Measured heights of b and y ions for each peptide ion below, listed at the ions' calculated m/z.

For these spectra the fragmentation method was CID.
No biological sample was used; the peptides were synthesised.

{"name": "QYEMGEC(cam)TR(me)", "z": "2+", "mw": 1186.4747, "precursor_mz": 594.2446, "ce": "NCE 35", "mz_array": [189.135, 290.182, 292.129, 318.642, 384.162, 421.172, 448.684, 450.213, 530.215, 552.212, 579.255, 636.277, 738.276, 767.317, 896.360, 898.307, 999.355], "intensity_array": [4, 5, 6, 4, 10, 4, 7, 30, 100, 6, 14, 53, 2, 28, 14, 1, 2], "annotation": ["y1+", "y2+", "b2+", "y5++", "y6++", "b3+", "y7++", "y3+", "y8++", "b4+", "y4+", "y5+", "b6+", "y6+", "y7+", "b7+", "b8+"]}

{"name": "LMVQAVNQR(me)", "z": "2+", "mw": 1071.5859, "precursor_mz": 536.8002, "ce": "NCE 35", "mz_array": [189.135, 245.132, 317.193, 344.200, 365.204, 414.738, 431.236, 472.259, 480.258, 530.305, 543.296, 601.342, 642.364, 729.400, 756.407, 828.469, 884.466, 959.509], "intensity_array": [4, 37, 9, 18, 6, 100, 55, 20, 9, 45, 6, 73, 27, 64, 5, 59, 6, 2], "annotation": ["y1+", "b2+", "y2+", "b3+", "y6++", "y7++", "y3+", "b4+", "y8++", "y4+", "b5+", "y5+", "b6+", "y6+", "b7+", "y7+", "b8+", "y8+"]}

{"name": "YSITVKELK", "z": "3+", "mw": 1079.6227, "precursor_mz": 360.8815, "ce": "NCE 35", "mz_array": [147.113, 251.103, 259.171, 260.197, 308.705, 389.239, 411.224, 415.771, 459.287, 465.234, 467.766, 517.334, 616.403, 717.451], "intensity_array": [6, 7, 2, 15, 2, 3, 6, 42, 100, 3, 2, 3, 1, 4], "annotation": ["y1+", "b2+", "y4++", "y2+", "y5++", "y3+", "b7++", "y7++", "y8++", "b4+", "b8++", "y4+", "y5+", "y6+"]}

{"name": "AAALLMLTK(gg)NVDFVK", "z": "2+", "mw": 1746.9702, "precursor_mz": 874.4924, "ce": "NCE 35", "mz_array": [327.203, 393.250, 440.287, 482.267, 508.277, 514.302, 532.790, 571.327, 589.332, 607.345, 654.853, 678.371, 684.411, 711.395, 721.388, 751.905, 767.937, 785.459, 801.440, 803.455, 838.974, 963.526, 1027.597, 1064.573, 1141.640, 1177.658, 1240.708, 1308.698, 1355.735, 1421.782, 1502.804, 1534.866, 1601.872], "intensity_array": [14, 29, 26, 2, 53, 1, 2, 49, 5, 18, 17, 3, 34, 19, 77, 5, 28, 23, 7, 27, 3, 54, 22, 100, 5, 74, 29, 66, 28, 15, 13, 1, 28], "annotation": ["b4+", "y3+", "b5+", "y7++", "y4+", "b9++", "y8++", "b6+", "y9++", "y5+", "y10++", "b12++", "b7+", "y11++", "y6+", "b13++", "y12++", "b8+", "b14++", "y13++", "y14++", "y7+", "b9+", "y8+", "b10+", "y9+", "b11+", "y10+", "b12+", "y11+", "b13+", "y12+", "b14+"]}

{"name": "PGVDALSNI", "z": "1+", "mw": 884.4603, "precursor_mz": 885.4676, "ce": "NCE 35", "mz_array": [254.150, 333.177, 369.177, 440.214, 446.261, 517.298, 553.298, 632.325, 640.330, 731.393, 754.373, 788.415], "intensity_array": [4, 4, 100, 38, 3, 10, 94, 6, 48, 2, 76, 2], "annotation": ["b3+", "y3+", "b4+", "b5+", "y4+", "y5+", "b6+", "y6+", "b7+", "y7+", "b8+", "y8+"]}

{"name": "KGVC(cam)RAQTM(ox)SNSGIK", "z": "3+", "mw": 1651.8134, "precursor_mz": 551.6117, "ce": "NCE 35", "mz_array": [336.684, 400.713, 427.208, 524.755, 605.325, 625.292, 672.361, 684.822, 697.319, 734.356, 752.361, 753.861, 762.867, 853.408], "intensity_array": [1, 1, 1, 62, 10, 2, 1, 12, 10, 11, 2, 20, 100, 3], "annotation": ["b6++", "b7++", "y8++", "b9++", "y6+", "b11++", "b6+", "y12++", "b13++", "y13++", "y7+", "b14++", "y14++", "y8+"]}

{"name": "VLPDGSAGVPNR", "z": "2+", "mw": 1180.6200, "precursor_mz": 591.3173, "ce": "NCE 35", "mz_array": [213.160, 386.215, 482.261, 485.283, 542.305, 569.293, 640.330, 757.395, 796.420, 969.475], "intensity_array": [2, 11, 2, 100, 4, 2, 2, 2, 9, 9], "annotation": ["b2+", "y3+", "b5+", "y4+", "y5+", "b6+", "b7+", "y8+", "b9+", "y10+"]}

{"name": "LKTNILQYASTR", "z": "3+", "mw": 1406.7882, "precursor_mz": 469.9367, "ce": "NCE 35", "mz_array": [175.119, 217.622, 242.186, 276.167, 285.684, 299.153, 342.226, 343.234, 363.199, 406.255, 419.725, 434.236, 457.277, 476.267, 487.787, 523.306, 533.288, 566.822, 570.361, 583.812, 597.299, 617.346, 647.859, 683.445, 725.358, 811.504, 838.442, 974.567], "intensity_array": [2, 2, 12, 7, 3, 24, 32, 2, 78, 70, 26, 57, 12, 2, 17, 19, 3, 6, 43, 14, 100, 2, 6, 27, 42, 13, 1, 2], "annotation": ["y1+", "y4++", "b2+", "y2+", "b5++", "y5++", "b6++", "b3+", "y3+", "b7++", "y7++", "y4+", "b4+", "y8++", "b8++", "b9++", "y9++", "b10++", "b5+", "y10++", "y5+", "b11++", "y11++", "b6+", "y6+", "b7+", "y7+", "b8+"]}

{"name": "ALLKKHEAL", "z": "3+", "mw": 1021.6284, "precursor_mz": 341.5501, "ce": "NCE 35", "mz_array": [132.102, 185.128, 203.139, 298.213, 363.219, 410.756, 419.761, 446.274, 469.241, 476.303, 597.336], "intensity_array": [7, 24, 2, 2, 15, 40, 93, 55, 7, 100, 7], "annotation": ["y1+", "b2+", "y2+", "b3+", "y6++", "b7++", "y7++", "b8++", "y4+", "y8++", "y5+"]}

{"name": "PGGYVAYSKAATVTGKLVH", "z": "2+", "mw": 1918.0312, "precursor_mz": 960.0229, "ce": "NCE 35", "mz_array": [368.229, 375.166, 474.235, 496.324, 545.272, 553.346, 654.393, 683.854, 708.335, 723.409, 753.462, 772.943, 776.412, 795.367, 832.954, 854.509, 882.488, 911.497, 923.462, 925.547, 994.499, 996.584, 1065.536, 1124.679, 1166.584, 1211.711, 1265.652, 1366.700, 1374.774, 1423.722, 1445.811, 1544.880, 1551.817, 1664.901, 1763.969, 1764.964], "intensity_array": [3, 9, 10, 2, 11, 4, 10, 1, 11, 2, 5, 2, 9, 4, 32, 11, 100, 4, 12, 12, 8, 16, 12, 8, 6, 17, 15, 5, 10, 2, 11, 2, 5, 5, 11, 15], "annotation": ["y3+", "b4+", "b5+", "y4+", "b6+", "y5+", "y6+", "b14++", "b7+", "y14++", "y7+", "y15++", "b16++", "b8+", "b17++", "y8+", "b18++", "y18++", "b9+", "y9+", "b10+", "y10+", "b11+", "y11+", "b12+", "y12+", "b13+", "b14+", "y13+", "b15+", "y14+", "y15+", "b16+", "b17+", "b18+", "y17+"]}

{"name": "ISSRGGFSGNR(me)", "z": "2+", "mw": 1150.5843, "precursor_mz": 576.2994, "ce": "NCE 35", "mz_array": [189.135, 201.123, 251.143, 288.155, 297.653, 303.178, 353.188, 354.675, 360.199, 396.704, 425.214, 432.725, 444.257, 447.231, 476.241, 482.236, 501.278, 519.757, 558.299, 594.299, 651.321, 705.368, 708.342, 792.400, 849.421, 864.443, 951.476, 963.464], "intensity_array": [17, 2, 3, 2, 3, 7, 1, 5, 9, 2, 3, 11, 29, 15, 15, 5, 7, 14, 100, 9, 12, 9, 61, 7, 13, 2, 3, 39], "annotation": ["y1+", "b2+", "b5++", "b3+", "y5++", "y2+", "b7++", "y7++", "y3+", "b8++", "b9++", "y8++", "b4+", "y4+", "y9++", "b10++", "b5+", "y10++", "b6+", "y5+", "y6+", "b7+", "y7+", "b8+", "b9+", "y8+", "y9+", "b10+"]}